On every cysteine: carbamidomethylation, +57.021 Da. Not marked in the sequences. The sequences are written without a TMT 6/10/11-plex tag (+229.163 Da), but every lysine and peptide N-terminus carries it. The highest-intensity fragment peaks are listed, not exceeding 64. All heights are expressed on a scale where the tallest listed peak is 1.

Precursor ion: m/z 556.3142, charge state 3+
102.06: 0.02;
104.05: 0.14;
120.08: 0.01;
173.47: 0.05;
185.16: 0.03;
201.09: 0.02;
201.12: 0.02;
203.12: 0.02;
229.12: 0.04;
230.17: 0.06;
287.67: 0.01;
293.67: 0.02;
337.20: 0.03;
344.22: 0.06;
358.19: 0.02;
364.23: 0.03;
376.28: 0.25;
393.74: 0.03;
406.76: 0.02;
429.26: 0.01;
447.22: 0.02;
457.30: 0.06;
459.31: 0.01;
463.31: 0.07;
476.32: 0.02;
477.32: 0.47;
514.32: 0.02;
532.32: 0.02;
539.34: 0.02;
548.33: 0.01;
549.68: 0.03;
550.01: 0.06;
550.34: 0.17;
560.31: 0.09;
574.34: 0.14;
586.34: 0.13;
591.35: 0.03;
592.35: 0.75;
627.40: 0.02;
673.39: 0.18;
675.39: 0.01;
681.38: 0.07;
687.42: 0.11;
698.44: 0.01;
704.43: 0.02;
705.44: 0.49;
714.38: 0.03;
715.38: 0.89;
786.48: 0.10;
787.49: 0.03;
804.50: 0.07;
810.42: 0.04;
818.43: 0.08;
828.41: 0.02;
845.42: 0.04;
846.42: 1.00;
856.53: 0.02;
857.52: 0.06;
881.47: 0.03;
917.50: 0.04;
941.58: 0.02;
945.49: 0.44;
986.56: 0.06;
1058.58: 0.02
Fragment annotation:
| m/z | ion |
|---|---|
| 376.28 | y1 |
| 463.31 | y2 |
| 550.34 | y3 |
| 681.38 | y4 |
| 810.42 | y5 |
| 881.47 | y6 |
| 447.22 | b2 |
| 560.31 | b3 |
| 673.39 | b4 |
| 786.48 | b5 |
| 857.52 | b6 |
| 986.56 | b7 |
| 102.06 | E immonium |
| 104.05 | M immonium |
| 230.17 | intact tag |
Likeliest peptide: GCLLLAEMSSK
Probability: 99%
Modified residues: only the fixed ones | Molecular formula: C66[13C]8H129N15[15N]2O21S2 | Theoretical neutral mass: 1665.9199 Da | Matched intensity: 20% | Bonds covered: 9 of 10 | Protein: Uridine 5'-monophosphate synthase (CHLRE_01g048950v5, A0A2K3E7W9) | Residues: 395-405 | Taxon: Chlamydomonas reinhardtii | Observed mass: 1665.921 Da

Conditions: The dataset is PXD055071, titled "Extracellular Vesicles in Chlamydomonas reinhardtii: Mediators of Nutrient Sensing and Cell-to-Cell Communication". In terms of species, the sample is from Chlamydomonas reinhardtii. The study examines extracellular vesicles released by the green microalga Chlamydomonas reinhardtii at different growth stages and under nitrogen depletion. EV proteomes were compared across logarithmic growth, nitrogen depletion and plateau (stationary) stage cultures, each in triplicate. The peptides come from proteins digested with trypsin. Fragmentation by HCD; spectra measured on Orbitrap Fusion.